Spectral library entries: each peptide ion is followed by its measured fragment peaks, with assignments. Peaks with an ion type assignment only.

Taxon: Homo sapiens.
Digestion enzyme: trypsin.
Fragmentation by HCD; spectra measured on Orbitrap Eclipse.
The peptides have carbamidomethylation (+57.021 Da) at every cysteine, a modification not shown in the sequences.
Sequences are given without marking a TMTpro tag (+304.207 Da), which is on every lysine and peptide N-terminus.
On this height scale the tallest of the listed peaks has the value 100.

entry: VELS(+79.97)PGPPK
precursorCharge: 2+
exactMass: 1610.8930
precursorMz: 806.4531
mz: [305.214,376.287,404.282,451.319,505.330,533.325,548.372,645.424,646.409,702.445,715.430,757.464,799.498,812.482,868.518,869.503,981.603,1110.644]
intensity: [29,27,54,37,9,51,36,100,19,35,80,81,78,19,8,29,12,7]
label: ["cleaved tag","a1","b1","y1","a2","b2","y2","y3","b3","y4","b4-H3PO4","precursor-H3PO4^2+","y5","b5-H3PO4","y6-H3PO4","b6-H3PO4","y7-H3PO4","y8-H3PO4"]
Estimated confidence: 0.90

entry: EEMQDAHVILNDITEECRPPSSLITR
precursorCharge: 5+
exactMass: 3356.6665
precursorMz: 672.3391
mz: [110.071,175.118,231.097,563.296,573.263,593.820,622.798,658.343,679.340,679.841,722.862,723.365,735.883,736.384,773.387,773.887,850.415,870.502,937.420,1008.458]
intensity: [25,15,12,10,64,26,71,17,35,44,20,32,11,12,78,100,42,41,11,31]
label: ["H immonium","y1","internal-TE","b2","b7^2+","y10^2+","b8^2+","y11^2+","b9^2+","b9^2+ isotope","y12^2+","y12^2+ isotope","b10^2+","b10^2+ isotope","y13^2+","y13^2+ isotope","b12^2+","y8","b5","b6"]
Estimated confidence: 0.99

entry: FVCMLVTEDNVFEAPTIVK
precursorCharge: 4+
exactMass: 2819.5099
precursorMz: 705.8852
mz: [120.080,171.112,181.096,199.107,230.076,231.097,277.118,305.214,346.124,431.289,451.319,452.282,460.167,550.388,551.351,663.472,711.381,764.518,814.427,842.421,843.560,861.571,955.505,1054.573,1055.576]
intensity: [20,11,14,13,10,10,10,11,10,8,100,30,7,81,35,18,62,10,8,63,9,30,31,16,20]
label: ["F immonium","internal-PT-CO","internal-PT-H2O","internal-PT","internal-DN","internal-TE","internal-FE","cleaved tag","internal-TED","y5^2+","y1","b1","internal-TEDN","y2","b2","y3","b3","y4","a4","b4","y5-H2O","y5","b5","b6","y16^2+"]
Estimated confidence: 0.99

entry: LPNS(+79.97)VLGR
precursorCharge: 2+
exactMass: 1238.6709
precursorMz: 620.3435
mz: [158.092,175.118,215.113,232.140,305.214,328.197,345.224,390.303,418.298,444.292,513.313,571.354,698.415,724.409,797.483]
intensity: [2,7,2,5,8,2,4,10,27,6,3,100,5,28,3]
label: ["y1-NH3","y1","y2-NH3","y2","cleaved tag","y3-NH3","y3","a1","b1","y4","y5-H3PO4","precursor-H3PO4^2+","b4-H3PO4","y7-H3PO4","b5-H3PO4"]
Estimated confidence: 0.99

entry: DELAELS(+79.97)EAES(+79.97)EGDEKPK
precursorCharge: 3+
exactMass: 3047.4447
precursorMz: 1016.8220
mz: [305.214,420.240,451.319,490.840,521.289,546.357,548.372,549.283,555.361,562.351,634.371,641.387,662.367,733.404,804.940,862.445,975.530,1044.550,1173.593,1244.630]
intensity: [26,36,16,9,9,9,100,32,18,6,8,9,36,32,6,45,16,8,10,7]
label: ["cleaved tag","b1","y1","y3^2+","a2","y4-H2O^2+","y2","b2","y4^2+","internal-EK","a3","y6^2+","b3","b4","y9-H3PO4^2+","b5","b6","b7-H3PO4","b8-H3PO4","b9-H3PO4"]
Estimated confidence: 0.99